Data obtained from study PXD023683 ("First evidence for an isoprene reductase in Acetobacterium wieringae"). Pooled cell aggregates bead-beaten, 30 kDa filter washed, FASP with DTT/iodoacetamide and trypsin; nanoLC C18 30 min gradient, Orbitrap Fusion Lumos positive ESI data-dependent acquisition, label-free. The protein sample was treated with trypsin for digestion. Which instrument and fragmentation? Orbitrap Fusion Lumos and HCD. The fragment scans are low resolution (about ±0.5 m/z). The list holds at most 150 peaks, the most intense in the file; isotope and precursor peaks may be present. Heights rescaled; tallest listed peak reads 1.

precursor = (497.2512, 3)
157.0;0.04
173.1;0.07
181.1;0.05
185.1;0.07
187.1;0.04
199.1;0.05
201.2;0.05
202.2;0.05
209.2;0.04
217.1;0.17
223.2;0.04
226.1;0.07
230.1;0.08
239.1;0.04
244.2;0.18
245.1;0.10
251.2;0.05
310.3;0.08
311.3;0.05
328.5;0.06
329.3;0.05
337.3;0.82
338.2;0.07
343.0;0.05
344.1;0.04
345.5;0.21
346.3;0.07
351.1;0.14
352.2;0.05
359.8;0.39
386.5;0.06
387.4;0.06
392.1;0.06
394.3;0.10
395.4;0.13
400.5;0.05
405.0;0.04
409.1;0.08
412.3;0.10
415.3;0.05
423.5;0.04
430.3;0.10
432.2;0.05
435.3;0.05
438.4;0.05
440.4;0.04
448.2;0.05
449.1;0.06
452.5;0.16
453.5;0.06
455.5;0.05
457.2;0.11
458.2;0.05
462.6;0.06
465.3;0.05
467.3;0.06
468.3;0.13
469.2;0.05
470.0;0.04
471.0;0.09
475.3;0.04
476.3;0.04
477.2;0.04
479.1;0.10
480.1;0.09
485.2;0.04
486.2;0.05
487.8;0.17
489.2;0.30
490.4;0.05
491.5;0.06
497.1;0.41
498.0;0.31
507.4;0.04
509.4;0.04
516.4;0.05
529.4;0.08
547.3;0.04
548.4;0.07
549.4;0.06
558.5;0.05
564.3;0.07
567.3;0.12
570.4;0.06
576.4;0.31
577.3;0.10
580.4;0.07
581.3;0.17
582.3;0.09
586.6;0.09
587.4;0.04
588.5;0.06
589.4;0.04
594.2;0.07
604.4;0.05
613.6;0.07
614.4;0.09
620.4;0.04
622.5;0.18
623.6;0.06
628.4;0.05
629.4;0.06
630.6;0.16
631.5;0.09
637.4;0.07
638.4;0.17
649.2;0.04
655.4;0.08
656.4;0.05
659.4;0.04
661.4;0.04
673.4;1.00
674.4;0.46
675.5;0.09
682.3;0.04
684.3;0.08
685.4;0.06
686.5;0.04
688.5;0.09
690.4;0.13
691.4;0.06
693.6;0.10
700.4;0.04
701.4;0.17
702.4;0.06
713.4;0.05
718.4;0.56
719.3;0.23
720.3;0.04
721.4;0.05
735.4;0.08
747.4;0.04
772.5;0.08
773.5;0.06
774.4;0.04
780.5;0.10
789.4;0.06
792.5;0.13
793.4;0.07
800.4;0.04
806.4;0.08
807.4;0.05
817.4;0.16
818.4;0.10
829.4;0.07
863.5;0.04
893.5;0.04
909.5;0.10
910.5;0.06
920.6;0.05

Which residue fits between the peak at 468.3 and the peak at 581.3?
Delta = 113.0; match: leucine or isoleucine (L/I) (residue mass 113.1).

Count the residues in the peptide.
14 amino acid residues.

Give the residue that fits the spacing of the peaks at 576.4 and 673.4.
The gap equals 97.0 and corresponds to proline (P), which has a residue mass of 97.1.

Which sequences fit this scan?
NDTHIHVPSGSTPK
How sure: 99%

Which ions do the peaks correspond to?
202.2: a2; 230.1: b2; 244.2: y2; 337.3: y7 2+; 359.8: b6 2+; 432.2: y4; 468.3: b4; 469.2: b4 13C; 489.2: y5; 490.4: y5 13C; 576.4: y6; 577.3: y6 13C; 581.3: b5; 673.4: y7; 674.4: y7 13C; 688.5: y13 2+; 690.4: a6; 718.4: b6; 719.3: b6 13C; 772.5: y8; 817.4: b7; 818.4: b7 13C; 909.5: y9; 910.5: y9 13C

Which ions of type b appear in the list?
b2, b4, b5, b6 and b7.